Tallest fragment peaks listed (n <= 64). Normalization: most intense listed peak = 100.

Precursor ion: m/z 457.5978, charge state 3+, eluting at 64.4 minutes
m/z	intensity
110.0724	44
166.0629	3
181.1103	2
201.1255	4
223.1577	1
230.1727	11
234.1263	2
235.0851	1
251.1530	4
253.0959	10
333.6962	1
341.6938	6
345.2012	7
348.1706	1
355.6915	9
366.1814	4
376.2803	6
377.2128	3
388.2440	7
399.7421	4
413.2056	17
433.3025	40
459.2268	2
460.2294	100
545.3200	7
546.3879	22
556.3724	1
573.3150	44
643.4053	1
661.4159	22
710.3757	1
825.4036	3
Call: [+229.1629]-DDIHDIGK[+229.1629] (confident, 99%)
Modified residues: a TMT 6/10/11-plex tag on the N-terminus and a TMT 6/10/11-plex tag on K8
Elemental formula: C54[13C]8H101N13[15N]2O19
Calculated monoisotopic mass: 1369.7607 Da
Precursor mass error: +7.9 ppm
Intensity explained: 91%
Backbone bonds with an ion: 7 of 7
Taxon: Desulfitobacterium hafniense
Labelled peaks:
mz,ion
460.2294,b(2)
573.3150,b(3)
110.0724,imm H
433.3025,y(2)
546.3879,y(3)
661.4159,y(4)
413.2056,b(5)(2+)
230.1727,intact tag
253.0959,int HD
355.6915,b(4)(2+)
545.3200,a(3)
345.2012,b(1)
376.2803,y(1)
366.1814,int DIH
251.1530,int IH
399.7421,y(5)(2+)
825.4036,b(5)
223.1577,int IH-28
643.4053,y(4)-18
710.3757,b(4)

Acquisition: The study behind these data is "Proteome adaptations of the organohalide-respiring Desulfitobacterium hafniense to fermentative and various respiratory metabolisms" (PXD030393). Sample species: Desulfitobacterium hafniense DCB-2. Sample conditions: strain: DCB-2; material: cells; extract: OFF-Gel peptide fraction; fraction: 01. The peptides come from proteins digested with trypsin. Spectra from Orbitrap Fusion Lumos, fragmentation method HCD.